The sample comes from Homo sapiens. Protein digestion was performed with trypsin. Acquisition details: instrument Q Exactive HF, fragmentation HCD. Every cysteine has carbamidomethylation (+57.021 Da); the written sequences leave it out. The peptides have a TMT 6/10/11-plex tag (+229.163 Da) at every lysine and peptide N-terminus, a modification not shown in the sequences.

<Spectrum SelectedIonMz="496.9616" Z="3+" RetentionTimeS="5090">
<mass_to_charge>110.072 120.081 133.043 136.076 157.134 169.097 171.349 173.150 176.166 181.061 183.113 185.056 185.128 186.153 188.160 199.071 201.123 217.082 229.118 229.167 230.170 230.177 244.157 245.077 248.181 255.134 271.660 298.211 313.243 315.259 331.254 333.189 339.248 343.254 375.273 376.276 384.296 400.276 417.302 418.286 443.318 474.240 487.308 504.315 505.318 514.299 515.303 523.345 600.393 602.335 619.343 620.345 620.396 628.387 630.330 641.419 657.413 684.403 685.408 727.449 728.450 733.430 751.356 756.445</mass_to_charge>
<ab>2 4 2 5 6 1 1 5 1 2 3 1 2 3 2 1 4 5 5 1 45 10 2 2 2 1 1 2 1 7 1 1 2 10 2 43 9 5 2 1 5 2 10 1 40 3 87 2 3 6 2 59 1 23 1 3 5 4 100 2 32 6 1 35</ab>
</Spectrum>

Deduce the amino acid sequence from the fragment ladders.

The precursor appears at m/z 496.9616 with charge 3+; its neutral mass is 1487.863 Da.

The y-ion series, read from the C-terminus, with a start of 19.018 (water plus a proton):
y1 376.276: +357.258 = K(+229.16)
y2 505.318: +129.042 = E
y3 620.345: +115.027 = D
y4 733.430: +113.085 = L/I
From the last y ion to the whole peptide (MH+): 755.44 = an unassigned stretch

The b-ion series, read from the N-terminus, with a start of 1.007 (one proton):
b1 343.254: +342.247 = L/I with the terminal +229.16
b2 400.276: +57.022 = G
b3 515.303: +115.027 = D
b4 628.387: +113.084 = L/I
b5 685.408: +57.021 = G
b6 756.445: +71.037 = A

LGDLGAIDEK matches; calculated mass 1487.860 Da. The ladders do not distinguish L from I.

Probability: 99%
Ions assigned: 157.134 is AI-CO internal; 185.128 is AI internal; 201.123 is DL-CO internal; 217.082 is DE-CO internal; 229.118 is DL internal; 230.170 is whole tag; 244.157 is y_2-H2O²⁺; 245.077 is DE internal; 315.259 is a_1; 343.254 is b_1; 376.276 is y_1; 400.276 is b_2; 487.308 is a_3; 505.318 is y_2; 515.303 is b_3; 600.393 is a_4; 602.335 is y_3-H2O; 620.345 is y_3; 628.387 is b_4; 657.413 is a_5; 685.408 is b_5; 728.450 is a_6; 733.430 is y_4; 756.445 is b_6